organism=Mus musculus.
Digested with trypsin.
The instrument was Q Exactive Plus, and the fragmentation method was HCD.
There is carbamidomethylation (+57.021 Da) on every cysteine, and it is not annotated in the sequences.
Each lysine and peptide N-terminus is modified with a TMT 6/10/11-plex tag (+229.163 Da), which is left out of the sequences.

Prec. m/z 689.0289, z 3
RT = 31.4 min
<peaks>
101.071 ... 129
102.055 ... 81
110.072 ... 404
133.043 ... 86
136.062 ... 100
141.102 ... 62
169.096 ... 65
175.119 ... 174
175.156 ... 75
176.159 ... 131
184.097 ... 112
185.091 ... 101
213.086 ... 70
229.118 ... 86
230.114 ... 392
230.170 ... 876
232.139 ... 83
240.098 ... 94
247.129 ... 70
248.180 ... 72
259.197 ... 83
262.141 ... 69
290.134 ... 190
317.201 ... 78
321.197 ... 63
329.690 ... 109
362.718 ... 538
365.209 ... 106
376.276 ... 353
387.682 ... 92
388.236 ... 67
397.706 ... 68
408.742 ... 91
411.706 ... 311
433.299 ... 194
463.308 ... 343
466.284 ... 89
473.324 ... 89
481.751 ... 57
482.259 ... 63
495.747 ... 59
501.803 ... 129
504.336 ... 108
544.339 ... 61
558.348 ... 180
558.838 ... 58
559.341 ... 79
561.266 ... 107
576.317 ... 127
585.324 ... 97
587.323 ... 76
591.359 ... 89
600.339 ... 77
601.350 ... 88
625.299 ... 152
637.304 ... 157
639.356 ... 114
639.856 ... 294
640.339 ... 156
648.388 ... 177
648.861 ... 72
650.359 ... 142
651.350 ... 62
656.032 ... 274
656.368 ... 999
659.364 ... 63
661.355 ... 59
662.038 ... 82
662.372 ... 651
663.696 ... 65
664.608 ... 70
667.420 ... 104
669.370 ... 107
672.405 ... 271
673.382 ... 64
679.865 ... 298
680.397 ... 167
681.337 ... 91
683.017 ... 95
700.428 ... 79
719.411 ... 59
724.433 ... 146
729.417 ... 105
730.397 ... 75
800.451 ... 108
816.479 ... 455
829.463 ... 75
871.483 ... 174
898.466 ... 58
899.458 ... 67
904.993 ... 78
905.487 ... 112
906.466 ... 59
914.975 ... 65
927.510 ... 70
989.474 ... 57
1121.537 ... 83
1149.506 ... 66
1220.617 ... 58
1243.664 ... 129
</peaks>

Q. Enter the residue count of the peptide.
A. 16 amino acid residues.

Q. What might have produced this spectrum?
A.
* SAPRT(+79.97)PAMQPAGSAGK	0.99

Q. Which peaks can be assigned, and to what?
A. imm. Q = 101.071, intact tag = 230.170, b1 = 317.201, b4^2 = 321.197, b5-H3PO4^2 = 362.718, y1 = 376.276, b2 = 388.236, y7^2 = 408.742, b5^2 = 411.706, y2 = 433.299, b7^2 = 495.747, y3 = 504.336, b8^2 = 561.266, b9-H3PO4^2 = 576.317, y4 = 591.359, b9^2 = 625.299, y5 = 648.388, p-H3PO4^3 = 656.368, p-H2O^3 = 683.017, y6 = 719.411, b5-H3PO4 = 724.433, y7 = 816.479, y8-NH3 = 927.510, b8 = 1121.537, y11 = 1243.664

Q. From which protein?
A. Cordon-bleu protein-like 1 (Cobll1, Q3UMF0), residues 12 to 27.

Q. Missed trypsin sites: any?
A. Missed after R4; count 1.

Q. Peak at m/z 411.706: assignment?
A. You are looking at b5^2 at m/z 411.706, which corresponds to the first 5 residues (SAPRT), charge 2+.

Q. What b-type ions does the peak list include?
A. b1, b2, b4, b5, b7, b8 and b9.